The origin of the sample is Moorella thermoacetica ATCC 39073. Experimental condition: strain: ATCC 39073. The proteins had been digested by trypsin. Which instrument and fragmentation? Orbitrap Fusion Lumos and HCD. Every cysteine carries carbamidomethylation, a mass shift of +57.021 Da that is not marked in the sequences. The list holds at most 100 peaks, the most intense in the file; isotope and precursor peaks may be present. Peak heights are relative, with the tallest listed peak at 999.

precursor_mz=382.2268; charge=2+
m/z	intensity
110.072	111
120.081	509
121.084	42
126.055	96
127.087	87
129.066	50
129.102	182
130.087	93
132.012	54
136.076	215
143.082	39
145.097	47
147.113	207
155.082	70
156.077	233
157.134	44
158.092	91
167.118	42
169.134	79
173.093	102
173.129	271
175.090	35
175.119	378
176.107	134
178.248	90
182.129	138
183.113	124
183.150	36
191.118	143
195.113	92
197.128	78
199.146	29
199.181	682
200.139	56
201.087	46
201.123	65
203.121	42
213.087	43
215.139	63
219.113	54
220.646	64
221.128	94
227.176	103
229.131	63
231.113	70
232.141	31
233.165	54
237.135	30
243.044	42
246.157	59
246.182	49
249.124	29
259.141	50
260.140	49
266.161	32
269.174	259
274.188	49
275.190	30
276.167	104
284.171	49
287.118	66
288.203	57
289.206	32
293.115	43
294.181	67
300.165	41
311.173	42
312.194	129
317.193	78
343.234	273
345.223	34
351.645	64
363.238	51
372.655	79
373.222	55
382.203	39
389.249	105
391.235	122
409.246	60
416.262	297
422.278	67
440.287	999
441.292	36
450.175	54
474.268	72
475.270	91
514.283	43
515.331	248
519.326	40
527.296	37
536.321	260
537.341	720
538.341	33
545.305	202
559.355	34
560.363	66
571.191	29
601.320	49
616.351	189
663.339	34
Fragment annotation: y1 +R (175.12), y2 +A (246.16), y3 +A (317.19), y4 +V (416.26), y5 +V (515.33), b2 +FT (249.12), y1-NH3 (158.09), y2-NH3 (229.13), y3-NH3 (300.17), b2-H2O (231.11), a2 (221.13), prec-H2O++ (373.22), immonium F (120.08), immonium F 13C (121.08)
Leading candidate: FTVVAAR
Confidence in the match: 95%
Elemental formula: C35H58N10O9; Theoretical neutral mass: 762.4388 Da; Error: +0.3 ppm; Intensity explained: 18%; Bond coverage: 5 of 6; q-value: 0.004; Order not shown by the fragments: F1-T2